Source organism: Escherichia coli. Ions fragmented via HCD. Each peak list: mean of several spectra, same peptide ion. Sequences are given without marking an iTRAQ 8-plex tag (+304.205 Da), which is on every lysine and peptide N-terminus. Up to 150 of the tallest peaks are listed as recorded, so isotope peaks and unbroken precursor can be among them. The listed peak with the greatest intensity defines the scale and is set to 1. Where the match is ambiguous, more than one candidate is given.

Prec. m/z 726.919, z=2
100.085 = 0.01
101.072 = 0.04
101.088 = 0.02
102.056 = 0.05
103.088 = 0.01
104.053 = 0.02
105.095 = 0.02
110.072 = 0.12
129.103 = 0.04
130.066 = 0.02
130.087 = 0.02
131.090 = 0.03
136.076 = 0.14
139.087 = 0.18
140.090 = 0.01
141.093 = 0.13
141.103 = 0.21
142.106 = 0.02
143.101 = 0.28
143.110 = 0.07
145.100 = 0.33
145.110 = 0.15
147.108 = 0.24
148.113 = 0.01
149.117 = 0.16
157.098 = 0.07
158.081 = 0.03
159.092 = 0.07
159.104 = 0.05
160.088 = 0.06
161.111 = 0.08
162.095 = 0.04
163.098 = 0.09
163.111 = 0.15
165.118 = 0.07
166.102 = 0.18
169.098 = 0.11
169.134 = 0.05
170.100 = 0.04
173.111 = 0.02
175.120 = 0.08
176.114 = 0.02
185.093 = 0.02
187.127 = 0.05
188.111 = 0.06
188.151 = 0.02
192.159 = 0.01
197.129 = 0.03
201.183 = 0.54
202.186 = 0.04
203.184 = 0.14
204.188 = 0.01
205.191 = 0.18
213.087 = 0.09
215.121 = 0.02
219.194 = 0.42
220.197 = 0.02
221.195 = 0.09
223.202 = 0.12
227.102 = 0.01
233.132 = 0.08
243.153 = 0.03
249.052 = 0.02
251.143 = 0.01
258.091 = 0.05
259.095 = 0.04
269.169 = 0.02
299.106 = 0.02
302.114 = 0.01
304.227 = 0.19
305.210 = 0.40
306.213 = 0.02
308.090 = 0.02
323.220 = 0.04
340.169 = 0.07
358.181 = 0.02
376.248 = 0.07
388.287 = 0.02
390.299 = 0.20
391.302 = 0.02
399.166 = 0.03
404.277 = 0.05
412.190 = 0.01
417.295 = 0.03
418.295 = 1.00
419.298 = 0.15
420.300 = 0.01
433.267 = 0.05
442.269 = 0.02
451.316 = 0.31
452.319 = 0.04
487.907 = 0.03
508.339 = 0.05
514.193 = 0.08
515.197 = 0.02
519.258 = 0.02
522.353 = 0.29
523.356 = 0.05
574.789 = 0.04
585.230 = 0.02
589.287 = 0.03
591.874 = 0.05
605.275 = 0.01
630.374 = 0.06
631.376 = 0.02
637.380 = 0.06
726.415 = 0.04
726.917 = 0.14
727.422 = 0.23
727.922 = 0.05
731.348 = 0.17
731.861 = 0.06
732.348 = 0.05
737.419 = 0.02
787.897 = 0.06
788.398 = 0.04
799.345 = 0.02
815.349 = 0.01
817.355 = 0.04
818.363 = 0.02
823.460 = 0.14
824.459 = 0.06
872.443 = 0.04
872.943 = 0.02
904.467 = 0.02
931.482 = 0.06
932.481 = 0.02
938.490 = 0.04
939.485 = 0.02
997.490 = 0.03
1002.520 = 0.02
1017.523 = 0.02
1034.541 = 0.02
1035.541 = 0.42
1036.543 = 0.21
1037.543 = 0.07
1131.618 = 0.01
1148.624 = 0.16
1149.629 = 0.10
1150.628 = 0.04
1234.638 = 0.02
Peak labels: y1 +K = 451.316, y2 +A = 522.353, y3 +D = 637.380, y4 +W = 823.460, y5 +D = 938.490, y6 +P = 1035.541, b1 +L = 418.295, b3 +PD = 630.374, b5 +WD = 931.482, b6 +A = 1002.520, y6-H2O = 1017.523, a1 = 390.299, precursor^2 = 726.917, internal-PDW = 399.166, internal-PDWD = 514.193, internal-PDWDA = 585.230, imm(W) = 159.092, intact tag = 305.210, intact tag isotope = 306.213, a1 isotope = 391.302, b1 isotope = 419.298, b1 2nd isotope = 420.300, y1 isotope = 452.319, internal-PDWD isotope = 515.197, y2 isotope = 523.356, b3 isotope = 631.376, precursor^2 isotope = 727.422, precursor^2 2nd isotope = 727.922, y4 isotope = 824.459, b5 isotope = 932.481, y5 isotope = 939.485, y6 isotope = 1036.543, y6 2nd isotope = 1037.543
Top candidate: LPDWDAK
How sure: high, 99%
Mods: only the fixed ones | Molecular formula: C53[13C]14H105N15[15N]2O18 | Calculated monoisotopic mass: 1451.8234 Da | Order not fixed by the main ion series: none